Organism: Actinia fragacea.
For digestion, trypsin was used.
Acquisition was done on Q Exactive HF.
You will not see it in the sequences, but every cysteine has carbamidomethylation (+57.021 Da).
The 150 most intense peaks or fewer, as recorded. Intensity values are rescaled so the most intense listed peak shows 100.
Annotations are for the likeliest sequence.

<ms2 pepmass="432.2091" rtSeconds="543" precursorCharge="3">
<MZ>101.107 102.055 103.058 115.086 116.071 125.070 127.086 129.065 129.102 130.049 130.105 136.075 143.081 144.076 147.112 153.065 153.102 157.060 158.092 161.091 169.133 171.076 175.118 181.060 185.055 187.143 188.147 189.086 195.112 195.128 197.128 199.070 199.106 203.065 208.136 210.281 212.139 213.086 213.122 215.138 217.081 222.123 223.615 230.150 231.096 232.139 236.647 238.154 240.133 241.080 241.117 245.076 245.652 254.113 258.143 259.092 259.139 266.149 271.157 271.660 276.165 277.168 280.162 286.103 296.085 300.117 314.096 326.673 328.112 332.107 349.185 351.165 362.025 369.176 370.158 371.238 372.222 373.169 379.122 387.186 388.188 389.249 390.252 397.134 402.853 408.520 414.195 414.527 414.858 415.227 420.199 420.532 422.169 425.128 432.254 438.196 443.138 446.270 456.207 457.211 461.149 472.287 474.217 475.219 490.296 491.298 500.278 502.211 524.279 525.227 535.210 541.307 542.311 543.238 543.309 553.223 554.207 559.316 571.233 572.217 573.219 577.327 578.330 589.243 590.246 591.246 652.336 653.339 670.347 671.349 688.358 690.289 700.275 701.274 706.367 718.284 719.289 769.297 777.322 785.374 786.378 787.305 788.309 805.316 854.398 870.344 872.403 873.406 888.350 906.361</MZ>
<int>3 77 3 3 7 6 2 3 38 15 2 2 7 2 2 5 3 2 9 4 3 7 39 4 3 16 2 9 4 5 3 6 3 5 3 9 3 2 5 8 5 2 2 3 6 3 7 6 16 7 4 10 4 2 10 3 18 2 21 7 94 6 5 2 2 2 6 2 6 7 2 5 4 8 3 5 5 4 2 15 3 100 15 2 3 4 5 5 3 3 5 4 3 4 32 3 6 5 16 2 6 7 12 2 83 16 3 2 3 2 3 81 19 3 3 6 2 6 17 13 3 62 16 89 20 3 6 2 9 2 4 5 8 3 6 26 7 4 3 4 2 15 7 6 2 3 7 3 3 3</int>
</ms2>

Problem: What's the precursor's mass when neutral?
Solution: 1293.605 Da, from (m/z − 1.00728) × 3.

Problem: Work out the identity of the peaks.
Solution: y3 389.249 | y2 276.165 | b5 589.243 | y4 490.296 | E immonium 102.055 | y5 577.327 | y1 175.118 | b6 718.284 | b5 iso1 590.246 | y2-NH3 259.139 | b5-H2O 571.233 | b2-H2O 240.133 | b4-H2O 456.207 | y5 iso1 578.330 | TL-CO internal 187.143 | y4 iso1 491.298 | y3 iso1 390.252 | b7-H2O 787.305 | b3 387.186 | b5-NH3 572.217 | b4 474.217 | b2 258.143 | DE internal 245.076 | y1-NH3 158.092 | ST internal 189.086 | b6-H2O 700.275 | b3-H2O 369.176 | TL internal 215.138 | EE-H2O internal 241.080 | ESD internal 332.107 | ST-H2O internal 171.076 | b7-H2O iso1 788.309 | b6 iso1 719.289 | y4-H2O 472.287 | y4-H2O++ 236.647 | y2 iso1 277.168 | EESD internal 461.149 | ES-H2O internal 199.070 | y5-H2O 559.316 | EE-CO internal 231.096 | y6 706.367 | ESD-H2O internal 314.096 | b7 805.316 | SD internal 203.065 | y3-NH3 372.222 | a6 690.289 | y3-H2O 371.238 | y3++ 195.128 | y5-H2O++ 280.162 | ES internal 217.081 | ST-CO internal 161.091 | b2-NH3 241.117 | y6-H2O 688.358 | y4++ 245.652 | b8 906.361 | EE internal 259.092 | b8-H2O 888.350 | a2 230.150 | TL-H2O internal 197.128 | b6-H2O iso1 701.274 | a7 777.322 | b5-NH3 iso1 573.219 | b5 iso2 591.246 | SD-H2O internal 185.055 | b3-NH3 370.158 | E immonium iso1 103.058 | b3 iso1 388.188 | a1 101.107 | b4 iso1 475.219 | TL-CO internal iso1 188.147 | b4-H2O iso1 457.211

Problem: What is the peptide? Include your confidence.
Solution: KEESDESTLTR - 99%

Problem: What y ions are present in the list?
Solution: y1, y2, y3, y4, y5 and y6.

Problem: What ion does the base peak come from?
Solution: The ion y3 gives the peak at m/z 389.249; it corresponds to the last 3 residues (LTR), charge 1+.

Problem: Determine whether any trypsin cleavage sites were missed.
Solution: Missed cleavages: 1; C-terminal to K1.